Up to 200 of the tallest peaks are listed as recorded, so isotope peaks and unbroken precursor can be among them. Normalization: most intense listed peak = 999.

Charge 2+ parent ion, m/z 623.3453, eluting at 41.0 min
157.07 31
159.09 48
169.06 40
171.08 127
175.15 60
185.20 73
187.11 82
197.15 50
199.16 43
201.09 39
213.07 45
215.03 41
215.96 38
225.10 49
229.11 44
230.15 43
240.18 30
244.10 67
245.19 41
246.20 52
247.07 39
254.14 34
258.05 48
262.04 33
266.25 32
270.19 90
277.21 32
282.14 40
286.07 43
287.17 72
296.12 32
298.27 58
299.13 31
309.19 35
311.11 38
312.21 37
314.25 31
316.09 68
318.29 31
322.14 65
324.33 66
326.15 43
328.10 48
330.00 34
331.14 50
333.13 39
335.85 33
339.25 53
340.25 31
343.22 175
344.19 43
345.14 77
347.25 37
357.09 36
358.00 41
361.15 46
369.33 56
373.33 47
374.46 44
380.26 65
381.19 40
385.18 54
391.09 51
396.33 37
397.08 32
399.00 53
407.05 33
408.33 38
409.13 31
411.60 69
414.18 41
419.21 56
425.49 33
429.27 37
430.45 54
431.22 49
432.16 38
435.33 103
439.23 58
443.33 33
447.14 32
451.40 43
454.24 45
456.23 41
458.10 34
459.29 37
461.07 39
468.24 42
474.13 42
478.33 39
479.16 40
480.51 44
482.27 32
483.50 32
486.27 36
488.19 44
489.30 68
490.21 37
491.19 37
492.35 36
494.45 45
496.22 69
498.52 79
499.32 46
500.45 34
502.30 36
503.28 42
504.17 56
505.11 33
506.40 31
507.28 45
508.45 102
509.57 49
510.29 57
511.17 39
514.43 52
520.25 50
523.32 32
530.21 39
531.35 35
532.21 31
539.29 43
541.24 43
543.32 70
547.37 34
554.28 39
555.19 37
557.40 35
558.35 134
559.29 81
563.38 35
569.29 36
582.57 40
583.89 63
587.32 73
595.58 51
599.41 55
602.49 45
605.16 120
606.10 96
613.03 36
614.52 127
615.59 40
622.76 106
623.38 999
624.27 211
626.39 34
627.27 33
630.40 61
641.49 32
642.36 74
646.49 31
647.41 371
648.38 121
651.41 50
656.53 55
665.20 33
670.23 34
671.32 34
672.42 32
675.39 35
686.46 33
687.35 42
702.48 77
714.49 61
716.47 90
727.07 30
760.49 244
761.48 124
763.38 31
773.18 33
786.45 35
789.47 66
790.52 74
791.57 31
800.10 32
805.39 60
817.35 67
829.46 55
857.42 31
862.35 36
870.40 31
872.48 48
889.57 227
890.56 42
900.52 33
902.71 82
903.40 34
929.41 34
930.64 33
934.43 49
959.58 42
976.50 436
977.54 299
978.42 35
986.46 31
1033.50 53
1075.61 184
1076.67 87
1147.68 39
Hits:
1) GIVSELPDLFR, 99%
PTMs: none; Elemental formula: C57H92N14O17; Cleavages seen: 8 of 10; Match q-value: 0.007
Assignments: 171.08: b2, 175.15: y1, 270.19: b3, 322.14: y2, 339.25: b4-H2O, 435.33: y3, 468.24: b5-H2O, 486.27: b5, 599.41: b6, 614.52: parent-H2O 2+, 647.41: y5, 648.38: y5 isotope, 760.49: y6, 761.48: y6 isotope, 889.57: y7, 890.56: y7 isotope, 976.50: y8, 977.54: y8 isotope, 1075.61: y9, 1076.67: y9 isotope

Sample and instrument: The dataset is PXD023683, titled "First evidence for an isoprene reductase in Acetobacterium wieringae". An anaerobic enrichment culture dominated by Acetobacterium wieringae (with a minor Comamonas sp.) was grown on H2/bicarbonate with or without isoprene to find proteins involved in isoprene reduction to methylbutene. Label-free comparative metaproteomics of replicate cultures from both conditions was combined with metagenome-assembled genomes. Digest: trypsin. Acquisition: HCD on Orbitrap Fusion Lumos. Low-resolution MS/MS; allow 0.5 m/z on fragment masses.